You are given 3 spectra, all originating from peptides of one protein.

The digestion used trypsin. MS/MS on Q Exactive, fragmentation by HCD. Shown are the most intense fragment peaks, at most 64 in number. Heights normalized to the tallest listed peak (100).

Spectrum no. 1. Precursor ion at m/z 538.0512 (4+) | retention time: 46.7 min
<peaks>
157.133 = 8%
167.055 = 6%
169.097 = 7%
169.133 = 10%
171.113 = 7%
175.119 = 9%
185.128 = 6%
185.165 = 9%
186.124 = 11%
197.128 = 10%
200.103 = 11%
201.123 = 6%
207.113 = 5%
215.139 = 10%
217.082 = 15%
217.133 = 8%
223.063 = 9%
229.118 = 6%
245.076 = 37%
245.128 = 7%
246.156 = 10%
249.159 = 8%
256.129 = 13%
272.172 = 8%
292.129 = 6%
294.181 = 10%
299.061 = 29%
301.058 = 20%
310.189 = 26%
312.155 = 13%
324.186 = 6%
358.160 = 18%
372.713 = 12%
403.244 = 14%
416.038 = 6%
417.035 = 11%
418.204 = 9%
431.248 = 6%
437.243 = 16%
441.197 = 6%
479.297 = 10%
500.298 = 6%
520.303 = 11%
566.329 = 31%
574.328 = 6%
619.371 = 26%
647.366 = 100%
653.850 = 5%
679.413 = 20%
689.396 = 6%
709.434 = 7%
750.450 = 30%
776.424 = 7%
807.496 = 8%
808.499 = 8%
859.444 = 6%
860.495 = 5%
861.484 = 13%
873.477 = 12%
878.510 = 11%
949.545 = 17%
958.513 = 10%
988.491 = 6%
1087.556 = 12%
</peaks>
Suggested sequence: VFRPFPVDELAQALSK[Carbamidomethyl]FK - 90%
Fragment annotation: 647.366 = b5 | 566.329 = y4 | 750.450 = y6 | 619.371 = a5 | 679.413 = y5 | 358.160 = internal DEL | 949.545 = y8 | 403.244 = b3 | 861.484 = y7-NH3 | 312.155 = internal PVD | 1087.556 = b9 | 372.713 = b6^2 | 878.510 = y7 | 294.181 = y2 | 479.297 = y3 | 958.513 = b8 | 441.197 = internal PVDE | 324.186 = b5^2 | 431.248 = y7-NH3^2 | 500.298 = b4 | 860.495 = y7-H2O | 653.850 = y11^2

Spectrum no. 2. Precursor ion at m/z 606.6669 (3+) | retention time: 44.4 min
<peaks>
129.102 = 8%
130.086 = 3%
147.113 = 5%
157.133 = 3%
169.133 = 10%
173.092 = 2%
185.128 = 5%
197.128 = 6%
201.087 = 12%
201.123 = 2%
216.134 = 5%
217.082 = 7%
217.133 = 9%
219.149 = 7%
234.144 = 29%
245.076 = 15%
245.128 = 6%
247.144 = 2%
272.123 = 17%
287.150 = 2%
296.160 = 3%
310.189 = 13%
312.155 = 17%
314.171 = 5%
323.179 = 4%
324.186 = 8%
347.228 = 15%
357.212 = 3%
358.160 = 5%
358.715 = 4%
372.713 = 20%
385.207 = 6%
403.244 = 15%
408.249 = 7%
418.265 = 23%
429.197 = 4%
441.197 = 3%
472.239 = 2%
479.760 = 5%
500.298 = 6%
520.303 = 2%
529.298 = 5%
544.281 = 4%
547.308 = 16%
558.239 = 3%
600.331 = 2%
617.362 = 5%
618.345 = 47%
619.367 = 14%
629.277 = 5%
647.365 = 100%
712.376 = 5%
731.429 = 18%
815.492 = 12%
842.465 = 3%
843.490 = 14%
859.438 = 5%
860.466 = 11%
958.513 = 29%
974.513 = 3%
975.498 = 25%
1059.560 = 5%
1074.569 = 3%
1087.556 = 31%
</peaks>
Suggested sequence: VFRPFPVDELAQ[Deamidated]ALSK - 99%
Fragment annotation: 647.365 = b5 | 618.345 = y6 | 1087.556 = b9 | 958.513 = b8 | 234.144 = y2 | 975.498 = y9 | 418.265 = y4 | 372.713 = b6^2 | 731.429 = y7 | 312.155 = internal PVD | 272.123 = internal AQ[Deamidated]A | 547.308 = y5 | 403.244 = b3 | 347.228 = y3 | 245.076 = internal DE | 619.367 = a5 | 843.490 = b7 | 201.087 = internal AQ[Deamidated] | 815.492 = a7 | 860.466 = y8 | 169.133 = internal PV-CO | 217.133 = internal PF-CO | 324.186 = b5^2 | 129.102 = y1-H2O | 217.082 = internal DE-CO | 219.149 = a2 | 245.128 = internal PF | 197.128 = internal PV | 385.207 = internal LAQ[Deamidated]A | 500.298 = b4 | 358.160 = internal DEL | 147.113 = y1 | 185.128 = internal LA | 529.298 = y5-H2O | 216.134 = y2-H2O | 314.171 = internal ELA | 1059.560 = a9 | 479.760 = b8^2 | 429.197 = internal DELA | 544.281 = b9^2 | 1074.569 = y10 | 157.133 = internal LA-CO | 130.086 = y1-NH3 | 441.197 = internal PVDE | 357.212 = y7-H2O^2 | 842.465 = y8-H2O | 296.160 = internal ELA-H2O | 173.092 = internal AQ[Deamidated]-CO | 201.123 = y4-NH3^2 | 600.331 = y6-H2O | 247.144 = b2

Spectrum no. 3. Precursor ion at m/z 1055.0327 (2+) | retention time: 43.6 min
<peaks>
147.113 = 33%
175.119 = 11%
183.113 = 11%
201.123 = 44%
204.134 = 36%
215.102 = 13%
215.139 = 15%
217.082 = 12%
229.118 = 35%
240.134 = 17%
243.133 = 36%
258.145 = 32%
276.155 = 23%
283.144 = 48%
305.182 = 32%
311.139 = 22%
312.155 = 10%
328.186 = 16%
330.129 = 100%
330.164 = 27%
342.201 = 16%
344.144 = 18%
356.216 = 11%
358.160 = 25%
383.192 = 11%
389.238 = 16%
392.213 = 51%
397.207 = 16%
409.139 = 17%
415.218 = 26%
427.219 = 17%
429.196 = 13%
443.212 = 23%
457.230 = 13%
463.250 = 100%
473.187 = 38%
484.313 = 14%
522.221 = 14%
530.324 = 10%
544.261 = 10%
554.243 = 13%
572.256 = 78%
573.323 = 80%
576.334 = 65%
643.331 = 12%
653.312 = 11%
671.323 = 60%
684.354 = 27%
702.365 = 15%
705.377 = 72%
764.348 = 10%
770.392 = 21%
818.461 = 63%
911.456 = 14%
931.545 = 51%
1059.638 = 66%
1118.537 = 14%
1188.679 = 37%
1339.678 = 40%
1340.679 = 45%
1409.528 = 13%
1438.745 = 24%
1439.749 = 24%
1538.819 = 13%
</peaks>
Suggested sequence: VDDIEVVC[Trioxidation]EKLLEIASTGK - 90%
Fragment annotation: 330.129 = b3 | 463.250 = y5 | 572.256 = b5 | 705.377 = y7 | 1059.638 = y10 | 576.334 = y6 | 818.461 = y8 | 671.323 = b6 | 392.213 = y4 | 931.545 = y9 | 1340.679 = y12 isotope | 201.123 = internal DI-CO | 1339.678 = y12 | 473.187 = internal DDIE | 1188.679 = y11 | 204.134 = y2 | 243.133 = internal IE | 229.118 = internal DI | 147.113 = y1 | 305.182 = y3 | 258.145 = internal EK | 415.218 = a4 | 358.160 = internal DIE | 1439.749 = y13 isotope | 1438.745 = y13 | 443.212 = b4 | 770.392 = b7 | 344.144 = internal DDI | 409.139 = internal C[Trioxidation]EK | 240.134 = internal EK-H2O | 342.201 = internal IEV | 328.186 = internal EVV | 215.139 = internal IE-CO | 484.313 = internal EKLL | 522.221 = internal C[Trioxidation]EKL | 457.230 = internal DIEV | 215.102 = b2 | 554.243 = b5-H2O | 643.331 = a6 | 356.216 = internal LLE | 653.312 = b6-H2O | 530.324 = y10^2 | 544.261 = a5

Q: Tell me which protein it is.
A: Pyruvate flavodoxin/ferredoxin oxidoreductase domain protein (Cthe_2392, A3DI15, Acetivibrio thermocellus).

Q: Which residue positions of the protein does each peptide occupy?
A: VFRPFPVDELAQALSK (297-312), VFRPFPVDELAQALSKFK (297-314), VDDIEVVCEKLLEIASTGK (364-382).

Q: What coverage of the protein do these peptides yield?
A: The covered part amounts to 37 of 394 residues (9%).